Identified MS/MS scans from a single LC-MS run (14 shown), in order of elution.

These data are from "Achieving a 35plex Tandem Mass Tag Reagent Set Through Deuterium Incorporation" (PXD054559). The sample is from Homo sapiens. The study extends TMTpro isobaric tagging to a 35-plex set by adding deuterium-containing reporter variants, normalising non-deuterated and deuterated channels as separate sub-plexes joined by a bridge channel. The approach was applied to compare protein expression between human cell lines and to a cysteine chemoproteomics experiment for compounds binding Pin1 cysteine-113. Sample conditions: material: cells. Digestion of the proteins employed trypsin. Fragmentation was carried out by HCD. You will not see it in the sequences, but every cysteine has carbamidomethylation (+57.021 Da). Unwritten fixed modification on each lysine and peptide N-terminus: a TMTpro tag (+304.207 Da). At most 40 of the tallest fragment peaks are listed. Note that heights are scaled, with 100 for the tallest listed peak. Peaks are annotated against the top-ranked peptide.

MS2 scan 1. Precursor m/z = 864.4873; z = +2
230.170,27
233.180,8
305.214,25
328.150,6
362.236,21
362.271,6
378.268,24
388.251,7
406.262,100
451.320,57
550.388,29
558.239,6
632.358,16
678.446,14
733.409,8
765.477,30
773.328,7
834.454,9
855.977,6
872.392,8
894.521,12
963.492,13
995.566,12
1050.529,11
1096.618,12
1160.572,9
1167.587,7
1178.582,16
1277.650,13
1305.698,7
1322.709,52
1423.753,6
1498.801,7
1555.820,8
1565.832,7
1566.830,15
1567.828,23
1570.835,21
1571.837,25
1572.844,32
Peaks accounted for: 406.262 b1, 451.320 y1, 1322.709 y9, 765.477 y4, 550.388 y2, 305.214 intact tag, 378.268 a1, 632.358 b3, 1178.582 b8, 678.446 y3, 963.492 b6, 1277.650 b9, 894.521 y5, 1096.618 y7, 995.566 y6, 1050.529 b7, 1160.572 b8-H2O, 834.454 b5, 733.409 b4, 1305.698 y9-NH3, 328.150 PET internal, 855.977 precursor-NH3(2+), 558.239 PETTE internal
Peptide call: TPETTESQVK 0.99

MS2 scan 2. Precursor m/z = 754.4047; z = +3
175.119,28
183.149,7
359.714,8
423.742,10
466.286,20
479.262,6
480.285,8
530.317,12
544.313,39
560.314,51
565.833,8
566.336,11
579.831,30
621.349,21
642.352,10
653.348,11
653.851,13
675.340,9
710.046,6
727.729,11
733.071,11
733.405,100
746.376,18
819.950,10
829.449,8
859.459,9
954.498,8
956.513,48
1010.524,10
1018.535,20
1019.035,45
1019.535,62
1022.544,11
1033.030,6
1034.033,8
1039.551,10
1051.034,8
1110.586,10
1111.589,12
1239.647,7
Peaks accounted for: 560.314 y5, 956.513 y9, 544.313 b6(2+), 579.831 b7(2+), 175.119 y1, 746.376 y7, 653.851 b8(2+) isotope, 1111.589 y11-CH4SO isotope, 733.071 precursor-CH4SO(3+), 653.348 b8(2+), 423.742 b4(2+), 1039.551 y10-CH4SO, 1110.586 y11-CH4SO, 675.340 y6, 859.459 y8, 480.285 b5(2+), 829.449 b4-NH3, 359.714 b3(2+)
Peptide call: RQEQIQAM[Oxidation]PLADSQAVR 0.99

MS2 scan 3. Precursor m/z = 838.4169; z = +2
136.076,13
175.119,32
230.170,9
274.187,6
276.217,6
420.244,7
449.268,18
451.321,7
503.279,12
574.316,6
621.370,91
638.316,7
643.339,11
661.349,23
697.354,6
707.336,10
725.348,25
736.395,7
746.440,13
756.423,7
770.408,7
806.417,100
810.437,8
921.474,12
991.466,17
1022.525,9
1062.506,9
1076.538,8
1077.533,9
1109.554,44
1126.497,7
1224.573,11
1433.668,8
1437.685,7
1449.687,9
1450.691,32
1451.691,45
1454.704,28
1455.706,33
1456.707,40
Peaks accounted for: 806.417 precursor-CH4SO(2+), 621.370 y5, 1109.554 y10, 175.119 y1, 991.466 b7-CH4SO, 136.076 Imm-Y, 921.474 y8, 503.279 b2-CH4SO, 1224.573 y11, 1022.525 y9, 1062.506 b8-CH4SO, 1126.497 b8, 736.395 y6, 274.187 y2
Peptide call: M[Oxidation]DSTNADALYVR 0.99

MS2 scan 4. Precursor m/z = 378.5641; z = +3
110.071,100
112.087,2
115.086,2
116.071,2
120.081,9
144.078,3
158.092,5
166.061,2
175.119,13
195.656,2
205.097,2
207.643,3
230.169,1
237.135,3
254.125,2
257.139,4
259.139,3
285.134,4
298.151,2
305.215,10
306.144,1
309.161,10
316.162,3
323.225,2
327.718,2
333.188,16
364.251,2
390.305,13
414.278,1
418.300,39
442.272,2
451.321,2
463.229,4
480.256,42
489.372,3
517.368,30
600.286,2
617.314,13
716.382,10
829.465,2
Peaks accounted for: 110.071 Imm-H, 480.256 y4, 418.300 b1, 517.368 b2, 333.188 y3, 175.119 y1, 617.314 y5, 390.305 a1, 309.161 y5(2+), 305.215 intact tag, 716.382 y6, 120.081 Imm-F, 158.092 y1-NH3, 463.229 y4-NH3, 285.134 HF internal, 257.139 HF-CO internal, 316.162 y3-NH3, 237.135 VH internal, 489.372 a2, 112.087 Imm-R-NH3, 327.718 b3(2+), 600.286 y5-NH3, 306.144 FSA internal
Peptide call: LVHFSAR 0.98

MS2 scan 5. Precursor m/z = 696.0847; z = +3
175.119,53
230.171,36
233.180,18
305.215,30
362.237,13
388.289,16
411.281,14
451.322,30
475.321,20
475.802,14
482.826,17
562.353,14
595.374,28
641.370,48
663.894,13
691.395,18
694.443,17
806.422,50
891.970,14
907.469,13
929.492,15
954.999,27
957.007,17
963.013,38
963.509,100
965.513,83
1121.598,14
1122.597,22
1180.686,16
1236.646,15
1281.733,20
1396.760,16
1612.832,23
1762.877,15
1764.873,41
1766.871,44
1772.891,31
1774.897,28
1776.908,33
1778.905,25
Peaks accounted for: 451.322 y1, 305.215 intact tag, 595.374 y3, 1122.597 y8, 482.826 b3(2+), 694.443 y4, 1236.646 y9
Peptide call: KINPSEDVGSK 0.90

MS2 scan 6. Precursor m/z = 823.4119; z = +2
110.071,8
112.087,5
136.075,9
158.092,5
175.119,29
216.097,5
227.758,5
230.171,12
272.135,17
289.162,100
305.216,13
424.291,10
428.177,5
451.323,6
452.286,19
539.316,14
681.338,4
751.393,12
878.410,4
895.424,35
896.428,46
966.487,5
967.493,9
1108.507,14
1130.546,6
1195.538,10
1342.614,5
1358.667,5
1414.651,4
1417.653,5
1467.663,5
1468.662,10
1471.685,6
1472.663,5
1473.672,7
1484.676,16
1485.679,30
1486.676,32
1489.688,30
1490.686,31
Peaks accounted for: 289.162 y2, 895.424 y7, 175.119 y1, 452.286 b1, 272.135 y2-NH3, 539.316 b2, 305.216 intact tag, 751.393 b4, 424.291 a1, 136.075 Imm-Y, 1471.685 b10, 158.092 y1-NH3, 428.177 PDSQ internal, 966.487 b6, 112.087 Imm-R-NH3, 216.097 SQ internal, 878.410 y7-NH3
Peptide call: FSPDSQYIDNR 0.99

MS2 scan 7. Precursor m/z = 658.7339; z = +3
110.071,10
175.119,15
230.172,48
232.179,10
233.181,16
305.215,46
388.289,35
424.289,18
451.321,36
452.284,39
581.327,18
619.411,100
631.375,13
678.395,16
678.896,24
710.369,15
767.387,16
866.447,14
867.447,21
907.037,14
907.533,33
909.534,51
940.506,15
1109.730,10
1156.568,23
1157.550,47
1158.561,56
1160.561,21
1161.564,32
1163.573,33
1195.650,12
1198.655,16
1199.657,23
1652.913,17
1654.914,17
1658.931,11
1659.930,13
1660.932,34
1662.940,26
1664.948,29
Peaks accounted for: 619.411 y3, 305.215 intact tag, 452.284 b1, 451.321 y1, 678.896 b7(2+) isotope, 581.327 b2, 424.289 a1, 767.387 b4, 678.395 b7(2+), 710.369 b3
Peptide call: FEEGVGKPAK 0.99

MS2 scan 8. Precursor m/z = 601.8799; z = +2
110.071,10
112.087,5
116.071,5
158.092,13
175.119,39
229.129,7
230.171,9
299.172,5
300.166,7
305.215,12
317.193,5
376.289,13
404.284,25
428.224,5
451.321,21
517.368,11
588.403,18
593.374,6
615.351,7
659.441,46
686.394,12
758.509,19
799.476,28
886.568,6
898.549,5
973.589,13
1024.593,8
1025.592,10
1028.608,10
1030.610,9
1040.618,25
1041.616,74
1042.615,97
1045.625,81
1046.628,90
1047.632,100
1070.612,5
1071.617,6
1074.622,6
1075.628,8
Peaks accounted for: 659.441 b4, 175.119 y1, 799.476 y8, 404.284 b1, 758.509 b5, 588.403 b3, 158.092 y1-NH3, 376.289 a1, 305.215 intact tag, 686.394 y7, 517.368 b2, 229.129 y2-NH3, 615.351 y6, 300.166 y3-NH3, 886.568 b6, 112.087 Imm-R-NH3, 317.193 y3, 428.224 y4-NH3, 299.172 AVQ internal
Peptide call: VLAAVQAAR 0.99

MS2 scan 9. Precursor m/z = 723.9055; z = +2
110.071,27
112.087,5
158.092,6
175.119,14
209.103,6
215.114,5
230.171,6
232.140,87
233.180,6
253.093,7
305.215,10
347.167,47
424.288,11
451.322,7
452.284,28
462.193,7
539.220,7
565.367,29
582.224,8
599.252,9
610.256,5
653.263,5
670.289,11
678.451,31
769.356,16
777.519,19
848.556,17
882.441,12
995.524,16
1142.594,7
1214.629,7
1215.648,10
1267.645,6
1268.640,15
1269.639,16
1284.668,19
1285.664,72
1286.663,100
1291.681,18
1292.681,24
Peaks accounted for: 232.140 y2, 347.167 y3, 678.451 b3, 565.367 b2, 452.284 b1, 110.071 Imm-H, 777.519 b4, 848.556 b5, 995.524 y9, 769.356 y7, 175.119 y1, 882.441 y8, 424.288 a1, 670.289 y6, 305.215 intact tag, 599.252 y5, 582.224 y5-NH3, 462.193 y4, 253.093 HD internal, 158.092 y1-NH3, 209.103 AH internal, 112.087 Imm-R-NH3, 653.263 y6-NH3, 215.114 y2-NH3
Peptide call: FLIVAHDDGR 0.99

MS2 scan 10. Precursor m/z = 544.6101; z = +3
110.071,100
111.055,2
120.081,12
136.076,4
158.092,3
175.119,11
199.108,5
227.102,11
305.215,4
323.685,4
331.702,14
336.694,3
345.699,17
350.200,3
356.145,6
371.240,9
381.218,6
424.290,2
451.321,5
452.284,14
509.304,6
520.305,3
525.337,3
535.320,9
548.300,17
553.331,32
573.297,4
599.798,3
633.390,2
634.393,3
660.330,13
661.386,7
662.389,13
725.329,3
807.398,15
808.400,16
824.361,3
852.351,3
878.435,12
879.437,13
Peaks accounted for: 110.071 Imm-H, 553.331 b2, 345.699 b3(2+), 807.398 y7-CH4SO, 452.284 b1, 662.389 a3, 660.330 y6-CH4SO, 879.437 y8-CH4SO isotope, 120.081 Imm-F, 878.435 y8-CH4SO, 175.119 y1, 535.320 b2-H2O, 371.240 y3-CH4SO, 381.218 b4(2+), 305.215 intact tag, 573.297 y5-CH4SO, 525.337 a2, 158.092 y1-NH3, 336.694 b3-H2O(2+), 424.290 a1
Peptide call: FTHAFSSDLM[Oxidation]R 0.99

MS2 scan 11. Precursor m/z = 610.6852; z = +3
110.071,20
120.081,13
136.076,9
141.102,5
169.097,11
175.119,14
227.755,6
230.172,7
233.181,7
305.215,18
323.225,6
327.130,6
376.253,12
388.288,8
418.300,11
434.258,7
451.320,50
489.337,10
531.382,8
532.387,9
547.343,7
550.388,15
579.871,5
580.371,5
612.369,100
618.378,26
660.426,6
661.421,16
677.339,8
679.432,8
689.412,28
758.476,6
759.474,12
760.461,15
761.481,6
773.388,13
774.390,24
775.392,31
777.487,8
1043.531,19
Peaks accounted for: 305.215 intact tag, 175.119 y1, 773.388 y8, 418.300 b1, 531.382 b2, 758.476 b5-H2O
Peptide call: LLASSPALPSSGAQAR 0.90

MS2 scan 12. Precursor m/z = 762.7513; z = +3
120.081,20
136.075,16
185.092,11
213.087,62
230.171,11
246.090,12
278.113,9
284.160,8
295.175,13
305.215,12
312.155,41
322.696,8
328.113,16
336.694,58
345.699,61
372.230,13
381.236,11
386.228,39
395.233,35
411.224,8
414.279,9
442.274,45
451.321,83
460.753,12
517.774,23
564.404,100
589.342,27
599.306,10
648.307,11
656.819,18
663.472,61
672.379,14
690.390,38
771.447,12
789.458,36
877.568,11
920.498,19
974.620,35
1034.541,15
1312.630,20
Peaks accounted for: 564.404 y2, 451.321 y1, 213.087 DP internal, 663.472 y3, 345.699 b3(2+), 336.694 b3-H2O(2+), 442.274 b1, 312.155 PDV internal, 386.228 b4-H2O(2+), 690.390 b3, 789.458 b4, 395.233 b4(2+), 974.620 y6, 589.342 b2, 517.774 b6(2+), 120.081 Imm-F, 1312.630 b8, 920.498 b5, 656.819 b8(2+), 328.113 DPD internal, 136.075 Imm-Y, 1034.541 b6, 672.379 b3-H2O, 295.175 b2(2+), 771.447 b4-H2O, 460.753 b5(2+), 246.090 MN internal, 305.215 intact tag, 648.307 b8-NH3(2+), 877.568 y5, 185.092 DP-CO internal, 599.306 b7(2+), 414.279 a1, 278.113 NY internal, 411.224 PDVV internal
Peptide call: HFTVMNYDPDVVLK 0.99

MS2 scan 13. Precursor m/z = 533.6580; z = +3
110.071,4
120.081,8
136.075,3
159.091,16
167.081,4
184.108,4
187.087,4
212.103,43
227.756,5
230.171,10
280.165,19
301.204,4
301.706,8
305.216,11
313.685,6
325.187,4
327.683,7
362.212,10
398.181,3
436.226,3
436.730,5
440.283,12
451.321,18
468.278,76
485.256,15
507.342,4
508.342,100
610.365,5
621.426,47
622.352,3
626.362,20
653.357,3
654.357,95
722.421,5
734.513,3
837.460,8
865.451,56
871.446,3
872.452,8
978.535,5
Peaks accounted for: 508.342 y2, 654.357 b2, 468.278 b1, 865.451 b4, 621.426 y3, 212.103 PN internal, 626.362 a2, 451.321 y1, 159.091 Imm-W, 440.283 a1, 305.216 intact tag, 837.460 a4, 978.535 b5, 325.187 PNI internal, 184.108 PN-CO internal, 734.513 y4, 398.181 WPN internal, 136.075 Imm-Y
Peptide call: YWPNILGK 0.99

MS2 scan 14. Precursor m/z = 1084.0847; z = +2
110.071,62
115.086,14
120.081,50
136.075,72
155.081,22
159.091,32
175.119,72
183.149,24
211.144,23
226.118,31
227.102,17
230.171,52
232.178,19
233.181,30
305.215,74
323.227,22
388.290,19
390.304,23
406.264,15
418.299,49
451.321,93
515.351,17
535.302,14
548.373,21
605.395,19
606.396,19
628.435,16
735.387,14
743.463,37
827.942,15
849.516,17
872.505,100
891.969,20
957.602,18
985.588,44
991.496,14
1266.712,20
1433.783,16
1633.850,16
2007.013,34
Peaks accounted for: 305.215 intact tag, 175.119 y1, 120.081 Imm-F, 406.264 b1, 991.496 b6, 535.302 b2, 735.387 b4
Peptide call: TEAEQQITEVFVLAER 0.90